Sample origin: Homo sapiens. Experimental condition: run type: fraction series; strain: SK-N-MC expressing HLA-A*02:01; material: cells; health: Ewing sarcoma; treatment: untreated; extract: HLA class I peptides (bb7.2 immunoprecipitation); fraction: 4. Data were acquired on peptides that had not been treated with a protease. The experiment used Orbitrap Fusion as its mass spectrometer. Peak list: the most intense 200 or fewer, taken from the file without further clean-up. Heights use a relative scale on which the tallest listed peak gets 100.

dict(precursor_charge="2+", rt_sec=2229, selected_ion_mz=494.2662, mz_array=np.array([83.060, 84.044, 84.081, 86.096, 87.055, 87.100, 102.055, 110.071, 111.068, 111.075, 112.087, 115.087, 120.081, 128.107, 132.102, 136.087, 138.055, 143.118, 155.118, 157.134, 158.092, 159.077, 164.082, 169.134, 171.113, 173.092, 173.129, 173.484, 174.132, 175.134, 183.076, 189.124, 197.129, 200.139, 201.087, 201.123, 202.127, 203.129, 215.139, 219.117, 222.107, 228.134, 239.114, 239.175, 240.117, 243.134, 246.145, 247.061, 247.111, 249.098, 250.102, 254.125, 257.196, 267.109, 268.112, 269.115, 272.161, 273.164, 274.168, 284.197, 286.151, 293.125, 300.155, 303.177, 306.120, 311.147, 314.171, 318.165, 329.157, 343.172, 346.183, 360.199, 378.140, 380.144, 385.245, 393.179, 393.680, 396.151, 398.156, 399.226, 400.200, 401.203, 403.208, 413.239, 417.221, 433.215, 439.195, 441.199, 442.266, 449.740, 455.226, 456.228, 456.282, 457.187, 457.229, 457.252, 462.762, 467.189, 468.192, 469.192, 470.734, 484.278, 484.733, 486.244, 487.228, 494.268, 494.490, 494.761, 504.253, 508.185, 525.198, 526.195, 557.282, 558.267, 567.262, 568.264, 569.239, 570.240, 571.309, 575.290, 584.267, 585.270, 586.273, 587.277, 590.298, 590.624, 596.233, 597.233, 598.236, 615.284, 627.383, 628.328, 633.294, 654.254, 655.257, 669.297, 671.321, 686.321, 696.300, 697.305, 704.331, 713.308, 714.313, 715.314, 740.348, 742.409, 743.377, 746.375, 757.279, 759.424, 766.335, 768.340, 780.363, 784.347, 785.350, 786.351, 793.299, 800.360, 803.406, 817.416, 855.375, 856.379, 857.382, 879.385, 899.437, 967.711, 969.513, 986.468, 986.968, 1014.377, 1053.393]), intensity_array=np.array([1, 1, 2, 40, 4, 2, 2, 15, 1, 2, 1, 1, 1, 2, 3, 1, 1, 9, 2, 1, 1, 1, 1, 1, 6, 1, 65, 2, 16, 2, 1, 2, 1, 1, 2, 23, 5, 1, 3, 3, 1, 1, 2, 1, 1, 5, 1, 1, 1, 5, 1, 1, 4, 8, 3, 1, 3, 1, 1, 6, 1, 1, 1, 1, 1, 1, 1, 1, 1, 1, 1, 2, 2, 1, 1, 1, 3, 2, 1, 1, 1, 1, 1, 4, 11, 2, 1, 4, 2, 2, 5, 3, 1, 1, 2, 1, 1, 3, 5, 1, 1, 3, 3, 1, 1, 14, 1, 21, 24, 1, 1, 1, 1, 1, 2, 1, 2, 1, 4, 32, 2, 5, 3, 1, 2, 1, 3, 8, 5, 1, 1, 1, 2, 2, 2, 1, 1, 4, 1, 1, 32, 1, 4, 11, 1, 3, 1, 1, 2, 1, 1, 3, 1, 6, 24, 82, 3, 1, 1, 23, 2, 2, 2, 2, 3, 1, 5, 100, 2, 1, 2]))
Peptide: GLLEASGGGRA
Probability correct: 99%
Modifications: none | Monoisotopic mass: 986.5145 Da | Error: +3.4 ppm | Bond coverage: 8 of 10 | Taxon: Homo sapiens | Measured neutral mass: 986.518 Da | Order not shown by the fragments: G1-L2, G9-R10
Assignments: 84.044 = E-H2O immonium, 86.096 = L/I immonium, 87.100 = L/I immonium 13C, 102.055 = E immonium, 112.087 = R-NH3 immonium, 143.118 = a2, 171.113 = b2, 284.197 = b3, 286.151 = y3-NH3, 303.177 = y3, 314.171 = internal LEA, 343.172 = y4-NH3, 360.199 = y4, 385.245 = a4, 413.239 = b4, 417.221 = y5, 449.740 = b10²⁺, 456.282 = a5, 484.278 = b5, 486.244 = y6-H2O, 487.228 = y6-NH3, 494.268 = p²⁺, 504.253 = y6, 557.282 = y7-H2O, 558.267 = y7-NH3, 571.309 = b6, 575.290 = y7, 628.328 = b7, 686.321 = y8-H2O, 704.331 = y8, 817.416 = y9
Further peaks fit a co-eluting peptide: SLAEEHEGL/2 at m/z 492.74, with 132.102 = y1, 189.124 = y2, 201.123 = b2, 272.161 = b3, 318.165 = y3, 401.203 = b4, 455.226 = y4, 584.267 = y5, 713.308 = y6, 784.347 = y7